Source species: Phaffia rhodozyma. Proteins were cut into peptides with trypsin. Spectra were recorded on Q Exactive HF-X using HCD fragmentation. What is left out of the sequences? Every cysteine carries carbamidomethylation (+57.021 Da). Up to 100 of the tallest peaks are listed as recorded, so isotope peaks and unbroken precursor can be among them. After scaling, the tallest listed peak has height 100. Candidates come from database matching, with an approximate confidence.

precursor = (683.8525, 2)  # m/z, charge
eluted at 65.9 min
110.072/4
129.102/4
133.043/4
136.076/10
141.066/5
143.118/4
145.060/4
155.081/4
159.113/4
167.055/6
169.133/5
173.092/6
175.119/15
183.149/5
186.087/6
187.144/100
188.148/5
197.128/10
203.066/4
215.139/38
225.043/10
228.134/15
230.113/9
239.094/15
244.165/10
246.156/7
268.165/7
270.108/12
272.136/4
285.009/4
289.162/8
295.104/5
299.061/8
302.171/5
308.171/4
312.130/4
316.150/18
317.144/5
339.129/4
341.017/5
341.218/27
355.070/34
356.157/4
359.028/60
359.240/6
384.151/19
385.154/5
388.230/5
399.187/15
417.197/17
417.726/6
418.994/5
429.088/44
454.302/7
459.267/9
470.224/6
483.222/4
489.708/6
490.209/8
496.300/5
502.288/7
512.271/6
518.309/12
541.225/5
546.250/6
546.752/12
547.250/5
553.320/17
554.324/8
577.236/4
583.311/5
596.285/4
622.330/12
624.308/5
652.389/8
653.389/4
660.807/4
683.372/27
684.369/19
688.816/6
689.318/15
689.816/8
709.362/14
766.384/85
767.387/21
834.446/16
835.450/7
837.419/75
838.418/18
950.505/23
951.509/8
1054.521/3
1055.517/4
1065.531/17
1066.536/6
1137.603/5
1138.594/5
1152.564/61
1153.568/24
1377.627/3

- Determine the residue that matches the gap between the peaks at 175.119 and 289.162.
  Spacing 114.043 -> asparagine (N), residue mass 114.043.

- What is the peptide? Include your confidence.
  TLSDLAGSYAVNR
Probability: 99%
Close rivals: none

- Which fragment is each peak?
  187.144 (a2), 766.384 (y7), 837.419 (y8), 1152.564 (y11), 215.139 (b2), 1153.568 (y11 M+1), 950.505 (y9), 767.387 (y7 M+1), 838.418 (y8 M+1), 316.150 (int. LSD), 417.197 (b4), 1065.531 (y10), 175.119 (y1), 399.187 (b4-18), 709.362 (y6), 622.330 (y5), 197.128 (b2-18), 136.076 (imm. Y), 459.267 (y4), 289.162 (y2), 951.509 (y9 M+1), 1066.536 (y10 M+1), 512.271 (b5-18), 188.148 (a2 M+1), 302.171 (b3), 583.311 (b6-18), 388.230 (y3), 145.060 (int. GS), 203.066 (int. SD), 272.136 (y2-17)

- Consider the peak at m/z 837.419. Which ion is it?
  At m/z 837.419: y8, corresponding to the last 8 residues (AGSYAVNR), charge 1+.

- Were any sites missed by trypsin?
  Zero missed sites.

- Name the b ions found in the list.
  b2, b3 and b4.